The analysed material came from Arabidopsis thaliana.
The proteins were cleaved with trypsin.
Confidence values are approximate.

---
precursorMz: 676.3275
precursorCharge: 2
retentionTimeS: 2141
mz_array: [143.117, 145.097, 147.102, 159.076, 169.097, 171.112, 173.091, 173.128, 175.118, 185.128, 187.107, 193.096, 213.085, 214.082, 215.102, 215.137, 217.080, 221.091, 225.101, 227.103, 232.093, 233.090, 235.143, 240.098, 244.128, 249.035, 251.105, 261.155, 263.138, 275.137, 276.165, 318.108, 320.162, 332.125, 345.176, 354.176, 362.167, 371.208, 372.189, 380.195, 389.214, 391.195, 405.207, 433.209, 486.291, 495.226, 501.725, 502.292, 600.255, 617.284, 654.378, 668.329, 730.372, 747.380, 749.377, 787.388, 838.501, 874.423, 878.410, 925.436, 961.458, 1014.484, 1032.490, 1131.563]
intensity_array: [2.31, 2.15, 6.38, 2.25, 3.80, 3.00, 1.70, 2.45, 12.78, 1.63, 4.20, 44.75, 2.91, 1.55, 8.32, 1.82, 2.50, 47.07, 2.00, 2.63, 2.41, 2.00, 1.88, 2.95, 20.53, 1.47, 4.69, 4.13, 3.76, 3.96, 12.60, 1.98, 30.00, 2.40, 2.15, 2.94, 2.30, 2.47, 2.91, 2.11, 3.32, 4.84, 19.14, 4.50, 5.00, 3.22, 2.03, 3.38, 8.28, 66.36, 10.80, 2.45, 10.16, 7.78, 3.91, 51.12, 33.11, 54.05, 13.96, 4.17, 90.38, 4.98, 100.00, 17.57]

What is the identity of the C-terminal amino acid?
Residue: arginine (R).

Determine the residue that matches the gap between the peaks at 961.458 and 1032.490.
Delta = 71.032; match: alanine (A) (residue mass 71.037).

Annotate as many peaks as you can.
- 175.118: y1+ +R
- 276.165: y2+ +T
- 405.207: y3+ +E
- 617.284: y5+ +PD
- 730.372: y6+ +L
- 787.388: y7+ +G
- 874.423: y8+ +S
- 961.458: y9+ +S
- 1032.490: y10+ +A
- 1131.563: y11+ +V
- 221.091: b2+ +GY
- 320.162: b3+ +V
- 391.195: b4+ +A
- 600.255: y5-NH3+
- 1014.484: y10-H2O+
- 193.096: a2+
- 143.117: int(VA-CO)
- 159.076: int(AS)
- 171.112: int(VA)
- 213.085: int(PD)
- 214.082: int(SSG-H2O)
- 232.093: int(SSG)
- 235.143: int(YV-CO)
- 263.138: int(YV)
- 345.176: int(VASS)

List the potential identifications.
* GYVASSGLPDETR, 99%

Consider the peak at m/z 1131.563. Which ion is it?
The ion at m/z 1131.563 is y11+, corresponding to the last 11 residues (VASSGLPDETR), charge 1+.

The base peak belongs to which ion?
The peak at m/z 1032.490 is assigned to y10+, which represents the last 10 residues (ASSGLPDETR), charge 1+.

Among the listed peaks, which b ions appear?
b2, b3 and b4.